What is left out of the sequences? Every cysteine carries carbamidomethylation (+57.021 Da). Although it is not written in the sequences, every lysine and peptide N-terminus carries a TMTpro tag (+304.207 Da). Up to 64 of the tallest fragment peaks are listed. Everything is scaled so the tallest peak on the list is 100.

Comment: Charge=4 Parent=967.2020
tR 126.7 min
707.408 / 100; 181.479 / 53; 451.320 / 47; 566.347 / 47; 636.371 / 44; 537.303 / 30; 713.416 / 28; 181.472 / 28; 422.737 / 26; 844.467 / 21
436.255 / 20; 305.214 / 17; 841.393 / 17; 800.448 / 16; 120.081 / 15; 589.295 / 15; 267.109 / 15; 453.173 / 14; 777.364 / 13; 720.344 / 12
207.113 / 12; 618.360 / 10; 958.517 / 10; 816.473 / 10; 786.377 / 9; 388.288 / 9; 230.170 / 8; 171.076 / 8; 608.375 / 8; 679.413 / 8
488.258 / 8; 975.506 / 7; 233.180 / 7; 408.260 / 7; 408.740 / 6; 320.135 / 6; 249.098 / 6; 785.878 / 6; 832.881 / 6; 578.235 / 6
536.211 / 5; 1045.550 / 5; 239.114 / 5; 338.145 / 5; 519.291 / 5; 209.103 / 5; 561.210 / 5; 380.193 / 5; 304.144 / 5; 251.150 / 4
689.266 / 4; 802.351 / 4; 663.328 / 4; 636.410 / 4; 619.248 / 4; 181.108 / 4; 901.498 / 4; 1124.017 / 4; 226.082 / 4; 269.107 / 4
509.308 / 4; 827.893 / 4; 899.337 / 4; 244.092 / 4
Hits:
1. MTVAHM[+15.9949]WFDNQIHEADTTEDQSGTSFDK (low, 55%)
2. MTVAHMW[+15.9949]FDNQIHEADTTEDQSGTSFDK (low, 45%)
The fragments leave the site open.
Precursor neutral mass: 3864.779 Da
Peak identities (first sequence):
* 120.08 = F immonium
* 181.11 = internal-AH-CO
* 209.10 = internal-AH
* 239.11 = internal-HE-CO
* 244.09 = internal-DQ
* 249.10 = internal-HE-H2O
* 251.15 = internal-IH
* 267.11 = internal-HE
* 305.21 = whole tag
* 320.14 = internal-HEA-H2O
* 338.15 = internal-HEA
* 380.19 = internal-IHE
* 408.26 = a(1)+
* 422.74 = b(5)++
* 436.26 = b(1)+
* 451.32 = y(1)+
* 453.17 = internal-HEAD
* 509.31 = a(2)+
* 519.29 = b(2)-H2O+
* 537.30 = b(2)+
* 566.35 = y(2)+
* 589.30 = b(7)++
* 608.38 = a(3)+
* 618.36 = b(3)-H2O+
* 636.37 = b(3)+
* 679.41 = a(4)+
* 707.41 = b(4)+
* 713.42 = y(3)+
* 720.34 = b(9)++
* 777.36 = b(10)++
* 800.45 = y(4)+
* 816.47 = a(5)+
* 832.88 = b(11)-NH3++
* 841.39 = b(11)++
* 844.47 = b(5)+
* 901.50 = y(5)+
* 958.52 = y(6)+
* 1045.55 = y(7)+
* 1124.02 = b(16)++

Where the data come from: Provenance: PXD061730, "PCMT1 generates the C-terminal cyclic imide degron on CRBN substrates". Species in the dataset: Homo sapiens and Mus musculus. Experimental condition: run type: fraction series; material: hippocampus; tmt channels: wild type and Crbn knockout mice (4 each); fraction: 10. The digest was prepared with trypsin. Mass spectrometer Orbitrap Eclipse, fragmentation HCD.